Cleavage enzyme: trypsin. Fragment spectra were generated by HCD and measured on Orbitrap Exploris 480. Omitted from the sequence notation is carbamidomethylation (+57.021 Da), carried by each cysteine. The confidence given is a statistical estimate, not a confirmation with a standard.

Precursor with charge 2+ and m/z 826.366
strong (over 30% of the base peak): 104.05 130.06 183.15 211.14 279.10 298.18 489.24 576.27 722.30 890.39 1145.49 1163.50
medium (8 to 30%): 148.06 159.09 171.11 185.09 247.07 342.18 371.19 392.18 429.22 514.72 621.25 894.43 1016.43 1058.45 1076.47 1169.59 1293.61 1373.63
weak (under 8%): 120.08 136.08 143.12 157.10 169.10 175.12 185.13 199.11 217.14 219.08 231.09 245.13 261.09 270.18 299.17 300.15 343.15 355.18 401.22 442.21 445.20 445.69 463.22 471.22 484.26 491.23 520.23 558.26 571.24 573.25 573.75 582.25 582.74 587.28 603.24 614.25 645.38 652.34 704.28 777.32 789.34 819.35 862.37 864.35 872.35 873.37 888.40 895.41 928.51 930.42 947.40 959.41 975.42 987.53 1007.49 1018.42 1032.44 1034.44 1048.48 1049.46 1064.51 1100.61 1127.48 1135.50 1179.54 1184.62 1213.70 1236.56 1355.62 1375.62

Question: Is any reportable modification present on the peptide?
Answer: No modifications to list.

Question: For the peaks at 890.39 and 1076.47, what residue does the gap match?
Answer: The distance between the peaks is 186.08, which fits the residue mass of tryptophan (W), 186.08.

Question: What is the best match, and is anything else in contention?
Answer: TPTYGSDPAWSPLME (confidence 0.99)

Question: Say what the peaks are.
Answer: y(1) at 148.06 | y(2) at 279.10 | y(3) at 392.18 | y(4) at 489.24 | y(5) at 576.27 | b(2) at 199.11 | b(3) at 300.15 | b(4) at 463.22 | b(7) at 722.30 | b(8) at 819.35 | b(9) at 890.39 | b(10) at 1076.47 | b(11) at 1163.50 | b(13) at 1373.63 | y(2)-18 at 261.09 | y(5)-18 at 558.26 | b(7)-18 at 704.28 | b(10)-18 at 1058.45 | b(11)-18 at 1145.49 | b(13)-18 at 1355.62 | a(2) at 171.11 | a(11) at 1135.50 | internal SP-28 at 157.10 | internal PA at 169.10 | internal PL-28 at 183.15 | internal SP at 185.09 | internal PL at 211.14 | internal LM-28 at 217.14 | internal LM at 245.13 | internal SPL at 298.18 | internal PLM at 342.18 | internal PAW at 355.18 | internal SPLM at 429.22 | internal WSPL at 484.26 | internal PTYGSD at 621.25 | immonium M at 104.05 | immonium Y at 136.08 | immonium W at 159.09

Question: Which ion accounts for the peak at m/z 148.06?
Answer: The signal at m/z 148.06 is annotated y(1): the last residue (E), charge 1+.

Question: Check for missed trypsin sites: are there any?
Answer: None present.

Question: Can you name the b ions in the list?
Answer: b2, b3, b4, b7, b8, b9, b10, b11 and b13.